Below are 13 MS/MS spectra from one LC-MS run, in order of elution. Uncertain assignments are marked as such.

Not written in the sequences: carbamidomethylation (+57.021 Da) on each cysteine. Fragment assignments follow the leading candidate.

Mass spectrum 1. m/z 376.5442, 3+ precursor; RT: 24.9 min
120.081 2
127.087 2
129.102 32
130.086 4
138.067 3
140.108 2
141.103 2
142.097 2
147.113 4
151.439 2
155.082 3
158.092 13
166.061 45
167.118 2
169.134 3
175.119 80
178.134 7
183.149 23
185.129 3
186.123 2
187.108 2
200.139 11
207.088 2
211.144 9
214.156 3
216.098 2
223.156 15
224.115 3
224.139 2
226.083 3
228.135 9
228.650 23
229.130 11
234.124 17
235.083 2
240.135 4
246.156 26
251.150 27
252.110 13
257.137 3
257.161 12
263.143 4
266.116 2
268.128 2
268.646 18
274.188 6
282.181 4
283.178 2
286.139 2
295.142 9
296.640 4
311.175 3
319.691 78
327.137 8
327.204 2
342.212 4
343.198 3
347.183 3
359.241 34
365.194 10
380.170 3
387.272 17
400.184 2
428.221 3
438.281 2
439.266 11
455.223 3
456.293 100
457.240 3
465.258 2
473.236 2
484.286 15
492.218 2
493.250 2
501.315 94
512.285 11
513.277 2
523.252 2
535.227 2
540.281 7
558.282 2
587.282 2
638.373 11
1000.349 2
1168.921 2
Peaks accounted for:
158.092: y1-NH3
175.119: y1
200.139: b2
228.650: y4²⁺
229.130: y2-NH3
246.156: y2
282.181: int. PLA
342.212: y3-NH3
343.198: b3
359.241: y3
438.281: y4-H2O
439.266: y4-NH3
456.293: y4
457.240: b4
540.281: b5-H2O
Call: AKE[Methyl]NTNPLAR, fairly confident
Mass error: +1.2 ppm
Species: Treponema denticola
Residues whose order the peaks leave open: A1-K2, T5-N6

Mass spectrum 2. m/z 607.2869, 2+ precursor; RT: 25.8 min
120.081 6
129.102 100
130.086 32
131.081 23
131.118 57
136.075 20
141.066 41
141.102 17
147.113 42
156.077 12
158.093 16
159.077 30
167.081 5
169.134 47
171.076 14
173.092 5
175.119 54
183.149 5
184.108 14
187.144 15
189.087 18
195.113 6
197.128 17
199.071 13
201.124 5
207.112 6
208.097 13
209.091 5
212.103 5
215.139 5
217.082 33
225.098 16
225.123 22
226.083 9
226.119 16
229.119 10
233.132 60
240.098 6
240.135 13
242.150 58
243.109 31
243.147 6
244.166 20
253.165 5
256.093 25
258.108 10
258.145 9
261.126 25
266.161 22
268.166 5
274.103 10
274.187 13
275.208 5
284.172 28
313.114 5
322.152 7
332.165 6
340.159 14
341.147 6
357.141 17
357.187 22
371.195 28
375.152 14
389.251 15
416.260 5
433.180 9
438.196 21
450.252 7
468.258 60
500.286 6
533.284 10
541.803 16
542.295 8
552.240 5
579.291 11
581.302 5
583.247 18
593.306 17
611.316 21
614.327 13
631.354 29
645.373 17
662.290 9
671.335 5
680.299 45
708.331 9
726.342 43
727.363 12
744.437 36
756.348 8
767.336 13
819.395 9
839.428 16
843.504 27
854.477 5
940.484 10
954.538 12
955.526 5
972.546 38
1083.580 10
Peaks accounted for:
129.102: y1-H2O
130.086: y1-NH3
131.081: a2
141.066: b2-H2O
147.113: y1
159.077: b2
256.093: b3-H2O
266.161: y2-H2O
274.103: b3
284.172: y2
322.152: int. PSH
357.141: b4-H2O
375.152: b4
450.252: y4-H2O
468.258: y4
593.306: y5-H2O
611.316: y5
708.331: y6-H2O
726.342: y6
839.428: y7
940.484: y8
Call: GTDTIDE[Methyl]PSHK, fairly confident
Mass error: -2.5 ppm
Species: Treponema denticola
Residues whose order the peaks leave open: G1-T2, P8-S9

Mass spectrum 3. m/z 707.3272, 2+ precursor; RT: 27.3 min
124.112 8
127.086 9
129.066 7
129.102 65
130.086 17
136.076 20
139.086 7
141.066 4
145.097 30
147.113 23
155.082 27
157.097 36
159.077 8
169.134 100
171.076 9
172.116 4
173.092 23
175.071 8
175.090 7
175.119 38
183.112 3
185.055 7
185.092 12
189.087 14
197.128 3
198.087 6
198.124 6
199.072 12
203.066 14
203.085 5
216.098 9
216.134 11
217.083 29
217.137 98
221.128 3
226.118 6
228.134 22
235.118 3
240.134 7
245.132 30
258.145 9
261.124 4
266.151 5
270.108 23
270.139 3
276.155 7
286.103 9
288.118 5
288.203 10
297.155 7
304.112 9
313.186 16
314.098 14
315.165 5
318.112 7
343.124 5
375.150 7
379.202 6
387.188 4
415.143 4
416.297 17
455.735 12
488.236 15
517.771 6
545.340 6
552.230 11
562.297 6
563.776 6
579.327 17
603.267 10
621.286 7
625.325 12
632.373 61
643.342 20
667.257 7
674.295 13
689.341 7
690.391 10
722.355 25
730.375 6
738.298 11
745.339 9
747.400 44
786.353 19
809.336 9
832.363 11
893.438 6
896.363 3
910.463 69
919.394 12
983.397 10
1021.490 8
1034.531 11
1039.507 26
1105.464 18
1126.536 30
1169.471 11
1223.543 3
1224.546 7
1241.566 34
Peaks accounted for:
136.076: imm. Y
145.097: a2
155.082: b2-H2O
173.092: b2
175.119: y1
270.108: b3-H2O
286.103: int. TDS-H2O
288.118: b3
288.203: y2
304.112: int. TDS
375.150: b4
416.297: y3
455.735: y7²⁺
545.340: y4
563.776: y9²⁺
621.286: y10²⁺
632.373: y5
667.257: b6
730.375: y6-NH3
747.400: y6
893.438: y7-NH3
910.463: y7
1021.490: y8-H2O
1039.507: y8
1126.536: y9
1223.543: y10-H2O
1224.546: y10-NH3
1241.566: y10
Call: ATDSEYDSEKLR, confident
Mass error: -1.5 ppm
Species: Treponema denticola
Residues whose order the peaks leave open: A1-T2

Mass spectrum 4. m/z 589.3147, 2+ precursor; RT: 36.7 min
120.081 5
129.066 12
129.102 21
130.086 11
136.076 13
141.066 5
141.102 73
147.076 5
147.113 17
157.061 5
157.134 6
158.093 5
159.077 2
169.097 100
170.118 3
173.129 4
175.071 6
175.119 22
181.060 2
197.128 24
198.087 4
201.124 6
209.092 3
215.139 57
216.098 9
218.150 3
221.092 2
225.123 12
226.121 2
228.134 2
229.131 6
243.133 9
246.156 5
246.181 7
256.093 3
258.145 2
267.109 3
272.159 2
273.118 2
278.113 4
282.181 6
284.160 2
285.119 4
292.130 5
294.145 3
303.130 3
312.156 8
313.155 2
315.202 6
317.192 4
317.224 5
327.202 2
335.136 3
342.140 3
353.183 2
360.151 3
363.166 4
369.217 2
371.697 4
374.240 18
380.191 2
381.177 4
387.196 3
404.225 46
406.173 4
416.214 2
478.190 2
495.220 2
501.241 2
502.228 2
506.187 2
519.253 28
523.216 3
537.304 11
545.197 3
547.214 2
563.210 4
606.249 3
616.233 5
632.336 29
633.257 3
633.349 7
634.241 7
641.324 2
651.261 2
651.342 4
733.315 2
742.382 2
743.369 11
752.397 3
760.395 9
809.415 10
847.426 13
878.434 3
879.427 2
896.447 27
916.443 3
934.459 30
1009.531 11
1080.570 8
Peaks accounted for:
129.102: y1-H2O
130.086: y1-NH3
136.076: imm. Y
141.102: a2
147.113: y1
169.097: b2
228.134: int. GAV
246.181: y2
258.145: int. ISG
272.159: int. AIS
273.118: int. GTN
282.181: b3
292.130: int. YGA
335.136: int. NYG
360.151: int. SGTN
369.217: b4
374.240: y4
406.173: int. NYGA
537.304: y5
641.324: b7
651.342: y6
752.397: y7
809.415: y8
878.434: y9-H2O
879.427: y9-NH3
896.447: y9
1009.531: y10
1080.570: y11
Call: PAISGTNYGAVK, confident
Mass error: +0.8 ppm
Species: Treponema denticola
Residues whose order the peaks leave open: G9-A10

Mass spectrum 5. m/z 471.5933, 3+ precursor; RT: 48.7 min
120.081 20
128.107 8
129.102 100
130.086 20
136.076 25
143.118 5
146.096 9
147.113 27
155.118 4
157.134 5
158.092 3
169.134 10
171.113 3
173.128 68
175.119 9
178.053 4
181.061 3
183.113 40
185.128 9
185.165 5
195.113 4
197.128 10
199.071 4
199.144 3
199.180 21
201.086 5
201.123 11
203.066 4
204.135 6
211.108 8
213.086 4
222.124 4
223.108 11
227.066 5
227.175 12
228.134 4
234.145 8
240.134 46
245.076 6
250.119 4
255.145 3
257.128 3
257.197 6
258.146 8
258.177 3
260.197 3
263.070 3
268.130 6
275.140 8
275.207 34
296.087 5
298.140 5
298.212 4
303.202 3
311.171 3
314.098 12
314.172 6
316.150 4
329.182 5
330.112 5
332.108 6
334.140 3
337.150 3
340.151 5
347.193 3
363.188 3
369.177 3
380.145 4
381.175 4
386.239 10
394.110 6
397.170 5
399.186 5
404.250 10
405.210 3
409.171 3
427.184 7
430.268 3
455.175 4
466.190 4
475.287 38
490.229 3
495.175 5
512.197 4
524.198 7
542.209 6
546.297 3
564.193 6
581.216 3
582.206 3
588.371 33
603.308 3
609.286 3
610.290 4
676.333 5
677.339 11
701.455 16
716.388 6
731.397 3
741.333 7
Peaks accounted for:
129.102: y1-H2O
130.086: y1-NH3
147.113: y1
240.134: a3
250.119: b3-H2O
257.197: y2-H2O
268.130: b3
275.207: y2
298.140: int. DSL-H2O
298.212: int. LIA
311.171: int. AEK-H2O
314.098: int. EDS-H2O
314.172: int. IAE
316.150: int. DSL
329.182: int. AEK
332.108: int. EDS
340.151: int. Q[Ammonia-loss]VE
369.177: a4
380.145: b4-NH3
386.239: y3-H2O
397.170: b4
404.250: y3
455.175: int. Q[Ammonia-loss]VED
475.287: y4
495.175: b5-NH3
512.197: b5
581.216: b6-H2O
582.206: b6-NH3
588.371: y5
701.455: y6
Call: GQ[Ammonia-loss]VEDSLLIAEKK, leaning

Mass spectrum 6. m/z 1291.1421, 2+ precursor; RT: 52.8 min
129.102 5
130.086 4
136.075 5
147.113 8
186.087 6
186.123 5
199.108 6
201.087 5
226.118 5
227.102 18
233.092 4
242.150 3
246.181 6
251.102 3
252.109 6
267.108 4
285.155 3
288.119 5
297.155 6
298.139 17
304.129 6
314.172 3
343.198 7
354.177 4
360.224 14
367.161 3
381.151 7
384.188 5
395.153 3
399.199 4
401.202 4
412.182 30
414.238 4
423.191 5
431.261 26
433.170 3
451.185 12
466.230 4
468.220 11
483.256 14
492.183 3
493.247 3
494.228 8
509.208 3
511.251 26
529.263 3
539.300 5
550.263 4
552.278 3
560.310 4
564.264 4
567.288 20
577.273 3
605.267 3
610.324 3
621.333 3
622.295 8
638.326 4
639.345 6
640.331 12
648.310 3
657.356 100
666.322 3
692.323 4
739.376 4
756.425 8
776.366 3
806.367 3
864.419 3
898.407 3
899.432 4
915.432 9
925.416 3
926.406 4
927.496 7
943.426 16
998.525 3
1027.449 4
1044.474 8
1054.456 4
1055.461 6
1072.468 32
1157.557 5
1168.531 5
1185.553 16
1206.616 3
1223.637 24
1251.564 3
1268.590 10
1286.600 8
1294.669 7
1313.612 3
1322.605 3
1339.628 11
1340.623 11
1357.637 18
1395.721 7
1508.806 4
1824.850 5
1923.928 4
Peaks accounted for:
129.102: y1-H2O
130.086: y1-NH3
136.075: imm. Y
147.113: y1
186.087: int. AN
199.108: int. PE-CO
201.087: int. AE
226.118: int. PAG
227.102: int. PE
233.092: b2-H2O
242.150: int. LQ
246.181: y2
251.102: b2
252.109: int. NH
267.108: int. HE
285.155: int. ANV
288.119: int. SAE
297.155: int. APAG
298.139: int. PEA
304.129: b3-H2O
314.172: int. AEL
343.198: y3-NH3
354.177: int. PAGAG
360.224: y3
381.151: int. NHE
401.202: int. SAEL
412.182: int. PEAN
414.238: y4-NH3
431.261: y4
433.170: b4-H2O
451.185: b4
468.220: int. PAGAGN
509.208: int. QNHE
511.251: int. PEANV
564.264: b5
639.345: y6-H2O
640.331: y6-NH3
657.356: y6
692.323: b6
756.425: y7
806.367: b7
915.432: a8
925.416: b8-H2O
926.406: b8-NH3
927.496: y9
943.426: b8
998.525: y10
1044.474: a9
1054.456: b9-H2O
1055.461: b9-H2O iso1
1072.468: b9
1157.557: a10
1168.531: b10-NH3
1185.553: b10
1206.616: y13-NH3
1223.637: y13
1268.590: b11-H2O
1286.600: b11
1294.669: y14
1339.628: b12-H2O
1340.623: b12-H2O iso1
1357.637: b12
1395.721: y15
1508.806: y16
1824.850: b18
1923.928: b19
Call: YSAELQNHEITAPAGAGNVPEANVK via the M+1 peak, confident
Species: Treponema denticola
Residues whose order the peaks leave open: Y1-S2, A3-E4, P13-G15, G17-N18, P20-E21

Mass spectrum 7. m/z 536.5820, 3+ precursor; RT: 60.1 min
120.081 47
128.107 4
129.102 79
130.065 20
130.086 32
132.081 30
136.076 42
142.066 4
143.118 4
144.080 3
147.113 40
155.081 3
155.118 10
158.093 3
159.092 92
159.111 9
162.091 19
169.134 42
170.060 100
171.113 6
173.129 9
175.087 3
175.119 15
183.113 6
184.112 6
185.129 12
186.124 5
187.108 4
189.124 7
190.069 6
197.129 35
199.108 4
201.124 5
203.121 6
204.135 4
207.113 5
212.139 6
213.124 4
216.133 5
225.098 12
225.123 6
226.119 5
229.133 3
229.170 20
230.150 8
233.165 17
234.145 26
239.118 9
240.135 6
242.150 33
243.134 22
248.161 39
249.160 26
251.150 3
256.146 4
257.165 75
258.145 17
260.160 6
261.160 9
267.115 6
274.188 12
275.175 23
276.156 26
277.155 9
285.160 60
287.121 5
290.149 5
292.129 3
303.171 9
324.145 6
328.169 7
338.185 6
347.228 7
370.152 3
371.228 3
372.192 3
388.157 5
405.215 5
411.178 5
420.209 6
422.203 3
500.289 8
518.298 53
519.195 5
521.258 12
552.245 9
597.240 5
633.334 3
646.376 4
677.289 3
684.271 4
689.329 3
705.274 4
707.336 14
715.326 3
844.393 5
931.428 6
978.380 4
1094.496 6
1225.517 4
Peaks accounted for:
129.102: y1-H2O
130.086: y1-NH3
136.076: imm. Y
147.113: y1
159.092: imm. W
230.150: y2-H2O
248.161: y2
256.146: a2
328.169: int. PVM
411.178: int. SHW
420.209: y4
521.258: y5
689.329: y6-H2O
707.336: y6
715.326: int. PVMYSH
844.393: y7
931.428: y8
1094.496: y9
Call: WPVMYSHWTGDTK, confident
Mass error: +0.2 ppm
Species: Treponema denticola
Residues whose order the peaks leave open: W1-M4, G10-D11

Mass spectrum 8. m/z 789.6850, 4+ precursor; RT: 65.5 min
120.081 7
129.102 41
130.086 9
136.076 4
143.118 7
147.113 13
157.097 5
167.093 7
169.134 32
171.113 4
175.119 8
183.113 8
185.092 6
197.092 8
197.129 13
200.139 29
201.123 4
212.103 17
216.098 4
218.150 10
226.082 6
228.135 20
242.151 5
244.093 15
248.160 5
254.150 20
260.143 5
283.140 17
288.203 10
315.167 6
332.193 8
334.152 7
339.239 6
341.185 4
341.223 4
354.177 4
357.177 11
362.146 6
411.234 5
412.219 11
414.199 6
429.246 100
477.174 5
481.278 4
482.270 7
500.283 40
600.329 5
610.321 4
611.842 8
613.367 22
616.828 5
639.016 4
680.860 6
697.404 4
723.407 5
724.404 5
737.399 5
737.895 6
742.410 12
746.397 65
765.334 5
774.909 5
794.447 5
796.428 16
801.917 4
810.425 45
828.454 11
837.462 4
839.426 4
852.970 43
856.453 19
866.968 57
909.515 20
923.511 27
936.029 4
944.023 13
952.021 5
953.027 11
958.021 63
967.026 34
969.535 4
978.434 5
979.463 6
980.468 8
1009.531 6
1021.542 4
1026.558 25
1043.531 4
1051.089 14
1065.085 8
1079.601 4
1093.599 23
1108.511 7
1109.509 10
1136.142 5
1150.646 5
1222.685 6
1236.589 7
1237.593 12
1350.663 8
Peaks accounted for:
129.102: y1-H2O
130.086: y1-NH3
143.118: int. GL-CO
147.113: y1
157.097: int. VG
169.134: int. PV-CO
171.113: int. GL
185.092: int. PS
197.129: int. PV
200.139: y2-H2O
201.123: y2-NH3
212.103: int. PN
216.098: int. NE-CO
218.150: y2
226.082: int. NE-H2O
228.135: int. LN
242.151: int. QI
244.093: int. NE
254.150: int. PVG
260.143: b2
283.140: int. PGQ
315.167: y3-NH3
332.193: y3
341.185: int. SPVG
354.177: int. APNA
357.177: int. QID
411.234: y4-H2O
412.219: y4-NH3
414.199: int. QIDG
429.246: y4
481.278: int. PVGLN
500.283: y5
600.329: b5
610.321: int. PVGLNE
611.842: y12²⁺
613.367: y6
724.404: y7-H2O
737.399: b13-H2O²⁺
737.895: b13-H2O²⁺ iso1
742.410: y7
746.397: b13²⁺
774.909: b14²⁺
801.917: b15-NH3²⁺
810.425: b15²⁺
839.426: y8-NH3
856.453: y8
866.968: b16²⁺
923.511: b17²⁺
958.021: b18-H2O²⁺
967.026: b18²⁺
969.535: y9
1009.531: y10-NH3
1021.542: b9-NH3
1026.558: y10
1065.085: b20²⁺
1093.599: b21²⁺
1222.685: y12
Call: MKPSRPGQRPQIDGAILSPVGLNELAPNAK via the M+1 peak, confident
Species: Treponema denticola
Residues whose order the peaks leave open: M1-K2, P3-R5, P6-D13, P19-V20

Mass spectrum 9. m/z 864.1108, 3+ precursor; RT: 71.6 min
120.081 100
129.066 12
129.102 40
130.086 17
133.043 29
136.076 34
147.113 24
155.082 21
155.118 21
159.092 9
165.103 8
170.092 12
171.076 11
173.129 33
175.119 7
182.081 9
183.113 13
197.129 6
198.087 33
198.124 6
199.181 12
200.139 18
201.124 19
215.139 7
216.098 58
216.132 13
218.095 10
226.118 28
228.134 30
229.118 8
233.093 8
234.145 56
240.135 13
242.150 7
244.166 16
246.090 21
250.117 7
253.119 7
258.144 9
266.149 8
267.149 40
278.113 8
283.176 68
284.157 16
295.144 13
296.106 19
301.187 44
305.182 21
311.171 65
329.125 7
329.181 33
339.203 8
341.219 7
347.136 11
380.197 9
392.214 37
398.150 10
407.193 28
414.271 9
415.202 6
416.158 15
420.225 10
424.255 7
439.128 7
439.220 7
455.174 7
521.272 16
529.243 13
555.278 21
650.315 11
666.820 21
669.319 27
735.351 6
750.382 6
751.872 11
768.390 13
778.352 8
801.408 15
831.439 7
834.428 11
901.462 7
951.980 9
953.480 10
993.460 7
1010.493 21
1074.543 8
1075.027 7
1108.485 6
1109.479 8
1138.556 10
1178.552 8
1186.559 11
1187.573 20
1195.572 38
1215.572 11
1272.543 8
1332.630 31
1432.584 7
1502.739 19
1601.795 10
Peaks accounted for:
129.066: b2
129.102: y1-H2O
130.086: y1-NH3
136.076: imm. Y
147.113: y1
173.129: int. SI-CO
183.113: int. SI-H2O
198.087: b3-H2O
200.139: int. IN-CO
201.124: int. SI
216.098: b3
216.132: y2-H2O
218.095: int. NM-CO
228.134: int. IN
233.093: int. MT
234.145: y2
240.135: int. GSI-H2O
246.090: int. NM
250.117: int. NY-CO
258.144: int. GSI
278.113: int. NY
301.187: a4
305.182: y3
311.171: b4-H2O
329.125: int. NMT-H2O
329.181: b4
341.219: int. IIN
347.136: int. NMT
392.214: y4
424.255: b5-H2O
555.278: y5
666.820: y13²⁺
669.319: y6
750.382: y7-H2O
751.872: y15²⁺
768.390: y7
801.408: y16²⁺
901.462: y18²⁺
951.980: y19²⁺
993.460: y10-NH3
1010.493: y10
1138.556: y11
1178.552: y12-NH3
1195.572: y12
1332.630: y13
1502.739: y15
1601.795: y16
Call: AGSIINMTSIVGLHGQGGQVNYSASK via the M+1 peak, confident
Species: Treponema denticola
Residues whose order the peaks leave open: A1-G2, I5-M7, S9-I10, G12-L13, G17-Q19

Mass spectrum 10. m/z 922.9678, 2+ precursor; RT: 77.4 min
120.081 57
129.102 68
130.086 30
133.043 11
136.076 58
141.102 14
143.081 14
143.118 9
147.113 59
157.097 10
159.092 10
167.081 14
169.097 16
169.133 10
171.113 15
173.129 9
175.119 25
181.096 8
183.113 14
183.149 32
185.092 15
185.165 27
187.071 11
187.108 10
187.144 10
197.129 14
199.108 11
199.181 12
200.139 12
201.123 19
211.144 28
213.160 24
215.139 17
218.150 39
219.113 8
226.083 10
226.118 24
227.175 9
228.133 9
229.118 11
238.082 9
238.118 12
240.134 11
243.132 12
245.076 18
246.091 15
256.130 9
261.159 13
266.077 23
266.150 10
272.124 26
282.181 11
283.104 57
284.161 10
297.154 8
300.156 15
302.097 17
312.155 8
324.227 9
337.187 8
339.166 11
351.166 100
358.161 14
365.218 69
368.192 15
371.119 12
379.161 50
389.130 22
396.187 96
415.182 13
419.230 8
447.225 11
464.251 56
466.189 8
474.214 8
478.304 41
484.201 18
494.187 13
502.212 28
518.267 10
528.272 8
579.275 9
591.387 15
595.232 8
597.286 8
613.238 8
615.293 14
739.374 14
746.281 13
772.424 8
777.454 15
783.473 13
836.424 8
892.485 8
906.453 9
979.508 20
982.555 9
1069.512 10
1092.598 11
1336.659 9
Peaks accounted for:
120.081: imm. F
129.102: y1-H2O
130.086: y1-NH3
147.113: y1
183.113: a2
200.139: y2-H2O
201.123: y2-NH3
218.150: y2
283.104: int. D[Dehydrated]QG
300.156: int. GEI
302.097: int. DGE
339.166: b3
358.161: int. LDE
365.218: y3
368.192: a4
379.161: b4-NH3
389.130: int. SDGE
396.187: b4
415.182: int. GLDE
478.304: y4
591.387: y5
777.454: y7
892.485: y8
979.508: y9
1092.598: y10
1336.659: y12
Call: ID[Dehydrated]QGLDELSDGEIIFAK, leaning

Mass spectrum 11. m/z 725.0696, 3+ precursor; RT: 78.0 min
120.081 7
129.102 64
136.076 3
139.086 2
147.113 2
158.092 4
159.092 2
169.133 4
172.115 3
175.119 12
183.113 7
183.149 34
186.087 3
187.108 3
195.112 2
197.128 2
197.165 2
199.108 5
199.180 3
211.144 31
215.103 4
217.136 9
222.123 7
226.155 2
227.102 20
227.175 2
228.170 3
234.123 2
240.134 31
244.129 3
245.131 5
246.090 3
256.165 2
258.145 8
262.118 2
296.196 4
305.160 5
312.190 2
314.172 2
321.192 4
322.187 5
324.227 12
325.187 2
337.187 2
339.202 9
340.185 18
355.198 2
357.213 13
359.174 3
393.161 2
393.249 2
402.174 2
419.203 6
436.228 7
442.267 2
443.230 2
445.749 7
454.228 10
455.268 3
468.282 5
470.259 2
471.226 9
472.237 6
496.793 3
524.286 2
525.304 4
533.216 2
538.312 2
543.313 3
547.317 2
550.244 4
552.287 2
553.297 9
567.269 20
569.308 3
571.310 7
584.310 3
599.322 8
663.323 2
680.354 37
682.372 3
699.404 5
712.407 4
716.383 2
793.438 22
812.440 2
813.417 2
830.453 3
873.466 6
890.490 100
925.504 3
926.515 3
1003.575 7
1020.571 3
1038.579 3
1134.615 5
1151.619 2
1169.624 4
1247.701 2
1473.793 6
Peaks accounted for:
120.081: imm. F
158.092: y1-NH3
175.119: y1
183.149: int. IP-CO
187.108: int. VD-CO
199.108: int. PE-CO
199.180: int. LI-CO
211.144: int. IP
215.103: int. VD
217.136: int. IM-CO
226.155: int. KP
227.102: int. PE
227.175: int. LI
228.170: int. KV
234.123: int. NF-CO
240.134: b2-H2O
245.131: int. IM
246.090: int. MN
258.145: b2
262.118: int. NF
305.160: y2-NH3
314.172: int. VDV
322.187: y2
324.227: int. IPL
337.187: int. KPE-H2O
339.202: b3-H2O
340.185: b3-NH3
355.198: int. KPE
357.213: b3
359.174: int. IMN
393.161: int. MNF
419.203: y3-NH3
436.228: y3
442.267: int. KVDV
445.749: y7²⁺
454.228: b4-H2O
455.268: int. IMIP
468.282: int. KPEI
471.226: int. PEIM
472.237: b4
543.313: a5
550.244: y4-NH3
553.297: b5-H2O
567.269: y4
569.308: int. PLIMN
571.310: b5
584.310: int. PEIMI
663.323: y5-NH3
680.354: y5
682.372: b6-NH3
699.404: b6
716.383: int. PLIMNF
793.438: y6
873.466: y7-NH3
890.490: y7
925.504: b8
926.515: b8 iso1
1003.575: y8
1020.571: b9-H2O
1038.579: b9
1134.615: y9
1151.619: b10-H2O
1169.624: b10
1247.701: y10
1473.793: y12
Call: EKVDVKPEIMIPLIMNFR via the M+1 peak, confident
Species: Treponema denticola
Residues whose order the peaks leave open: E1-K2, P7-E8

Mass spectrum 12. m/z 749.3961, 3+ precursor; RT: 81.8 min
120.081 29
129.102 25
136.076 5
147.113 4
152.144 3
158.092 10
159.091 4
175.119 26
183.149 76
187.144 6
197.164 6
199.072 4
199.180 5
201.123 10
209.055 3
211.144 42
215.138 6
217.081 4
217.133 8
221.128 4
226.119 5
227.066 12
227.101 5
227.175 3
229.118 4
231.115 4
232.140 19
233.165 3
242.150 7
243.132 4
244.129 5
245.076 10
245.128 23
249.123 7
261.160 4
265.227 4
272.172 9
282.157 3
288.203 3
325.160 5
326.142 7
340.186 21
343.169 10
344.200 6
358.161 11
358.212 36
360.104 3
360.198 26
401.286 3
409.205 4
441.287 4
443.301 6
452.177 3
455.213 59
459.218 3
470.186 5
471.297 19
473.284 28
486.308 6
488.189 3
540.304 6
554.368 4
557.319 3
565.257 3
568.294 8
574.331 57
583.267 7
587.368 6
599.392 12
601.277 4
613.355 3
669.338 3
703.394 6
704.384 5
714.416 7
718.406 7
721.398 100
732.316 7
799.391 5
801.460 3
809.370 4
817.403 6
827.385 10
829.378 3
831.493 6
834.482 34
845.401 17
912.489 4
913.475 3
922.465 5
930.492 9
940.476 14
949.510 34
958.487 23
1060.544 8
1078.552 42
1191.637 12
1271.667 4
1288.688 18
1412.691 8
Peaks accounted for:
120.081: imm. F
158.092: y1-NH3
175.119: y1
183.149: int. LP-CO
187.144: int. TI-CO
199.180: int. LL-CO
201.123: int. DI-CO
211.144: int. LP
215.138: int. TI
217.081: a2
217.133: int. PF-CO
221.128: int. FT-CO
227.066: b2-H2O
227.175: int. LL
229.118: int. DI
231.115: int. FT-H2O
232.140: y2
233.165: int. FL-CO
242.150: int. IQ
243.132: int. IE
244.129: int. DK
245.076: b2
245.128: int. PF
249.123: int. FT
261.160: int. FL
340.186: int. PIE
343.169: y3-NH3
358.161: int. IED
358.212: int. PFL
360.104: b3
360.198: y3
455.213: int. PIED
470.186: b4-H2O
471.297: int. PFLL
473.284: y4
486.308: int. KPFL
568.294: int. PIEDI
574.331: y5
703.394: y6-H2O
721.398: y6
732.316: b6
817.403: a7
827.385: b7-H2O
834.482: y7
845.401: b7
930.492: a8
940.476: b8-H2O
949.510: y8
958.487: b8
1060.544: y9-H2O
1078.552: y9
1191.637: y10
1271.667: y11-NH3
1288.688: y11
1412.691: b12
Call: [Acetyl]-DSDKPFLLPIEDIFTIQGR, fairly confident
Mass error: +1.5 ppm
Species: Treponema denticola
Residues whose order the peaks leave open: D1-S2, K4-F6

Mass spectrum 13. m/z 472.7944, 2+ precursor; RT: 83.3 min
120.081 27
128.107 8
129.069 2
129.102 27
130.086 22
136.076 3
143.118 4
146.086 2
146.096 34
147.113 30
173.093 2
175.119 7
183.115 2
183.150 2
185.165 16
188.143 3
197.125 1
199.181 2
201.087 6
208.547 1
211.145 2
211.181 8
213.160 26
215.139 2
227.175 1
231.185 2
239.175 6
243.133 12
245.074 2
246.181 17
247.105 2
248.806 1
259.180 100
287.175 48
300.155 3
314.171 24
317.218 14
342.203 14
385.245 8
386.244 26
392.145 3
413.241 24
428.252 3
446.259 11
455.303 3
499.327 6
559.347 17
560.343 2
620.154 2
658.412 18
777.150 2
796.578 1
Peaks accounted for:
120.081: imm. F
129.102: y1-H2O
130.086: y1-NH3
146.096: a1
147.113: y1
173.093: int. EA-CO
185.165: int. LV-CO
201.087: int. EA
213.160: int. LV
215.139: int. LE-CO
243.133: int. LE
246.181: y2
259.180: a2
287.175: b2
300.155: int. EAV
314.171: int. LEA
317.218: y3
342.203: int. VLE
386.244: b3
413.241: int. VLEA
428.252: y4-H2O
446.259: y4
499.327: b4
559.347: y5
658.412: y6
Call: [Delta:H(2)C(2)]-FLVLEAVK, fairly confident
Mass error: -0.0 ppm
Species: Treponema denticola
Residues whose order the peaks leave open: F1-L2

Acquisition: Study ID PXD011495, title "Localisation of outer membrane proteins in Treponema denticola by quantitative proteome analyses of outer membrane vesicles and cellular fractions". Sample: Treponema denticola ATCC 35405. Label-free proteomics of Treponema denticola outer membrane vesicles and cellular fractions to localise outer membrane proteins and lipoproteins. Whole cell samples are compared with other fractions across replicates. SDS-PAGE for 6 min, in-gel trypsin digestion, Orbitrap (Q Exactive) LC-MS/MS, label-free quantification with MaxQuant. Experimental condition: strain: ATCC 35405. Enzyme used for proteolysis: trypsin. The instrument used was Q Exactive.